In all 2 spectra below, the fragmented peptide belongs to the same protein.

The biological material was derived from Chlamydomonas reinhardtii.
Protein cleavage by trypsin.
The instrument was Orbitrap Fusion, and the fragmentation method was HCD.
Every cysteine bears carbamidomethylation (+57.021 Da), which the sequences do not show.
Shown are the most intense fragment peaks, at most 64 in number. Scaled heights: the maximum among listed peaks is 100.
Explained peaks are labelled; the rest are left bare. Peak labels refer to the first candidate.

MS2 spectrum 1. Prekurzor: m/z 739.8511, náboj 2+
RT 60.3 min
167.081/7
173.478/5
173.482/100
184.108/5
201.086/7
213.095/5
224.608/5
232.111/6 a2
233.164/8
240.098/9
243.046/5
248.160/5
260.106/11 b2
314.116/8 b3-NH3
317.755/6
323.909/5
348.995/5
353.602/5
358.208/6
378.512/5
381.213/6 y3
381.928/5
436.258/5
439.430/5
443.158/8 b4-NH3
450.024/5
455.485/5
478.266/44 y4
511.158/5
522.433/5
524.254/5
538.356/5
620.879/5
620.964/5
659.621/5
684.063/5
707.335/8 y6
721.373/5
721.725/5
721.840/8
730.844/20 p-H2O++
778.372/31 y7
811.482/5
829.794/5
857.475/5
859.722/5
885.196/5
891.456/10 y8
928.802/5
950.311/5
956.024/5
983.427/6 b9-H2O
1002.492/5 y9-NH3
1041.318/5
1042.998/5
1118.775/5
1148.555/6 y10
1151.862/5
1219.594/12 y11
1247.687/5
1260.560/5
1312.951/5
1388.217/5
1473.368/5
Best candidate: QMAEQIANDPSFK
ID confidence: confident

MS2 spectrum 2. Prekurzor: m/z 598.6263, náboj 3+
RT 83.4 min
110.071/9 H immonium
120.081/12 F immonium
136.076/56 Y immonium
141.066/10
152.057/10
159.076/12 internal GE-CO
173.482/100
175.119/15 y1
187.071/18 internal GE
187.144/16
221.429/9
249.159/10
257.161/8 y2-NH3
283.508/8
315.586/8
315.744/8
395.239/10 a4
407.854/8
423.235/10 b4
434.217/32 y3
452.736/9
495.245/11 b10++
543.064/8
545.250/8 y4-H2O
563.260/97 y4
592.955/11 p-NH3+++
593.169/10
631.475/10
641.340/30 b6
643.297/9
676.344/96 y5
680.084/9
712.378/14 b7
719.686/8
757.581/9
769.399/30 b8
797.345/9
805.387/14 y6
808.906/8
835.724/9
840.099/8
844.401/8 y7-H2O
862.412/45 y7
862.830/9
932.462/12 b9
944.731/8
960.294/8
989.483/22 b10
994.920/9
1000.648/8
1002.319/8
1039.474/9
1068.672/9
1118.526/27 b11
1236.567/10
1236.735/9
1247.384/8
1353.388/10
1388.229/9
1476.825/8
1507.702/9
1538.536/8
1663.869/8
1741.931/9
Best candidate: TALHFAAGYGELECVR
ID confidence: confident

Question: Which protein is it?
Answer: STI1/HOP DP domain-containing protein (CHLRE_03g173350v5, A0A2K3DX75).

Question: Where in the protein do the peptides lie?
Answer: QMAEQIANDPSFK (34-46), TALHFAAGYGELECVR (277-292).

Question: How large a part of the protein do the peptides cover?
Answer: Covered: 29 of 373 residues = 8%.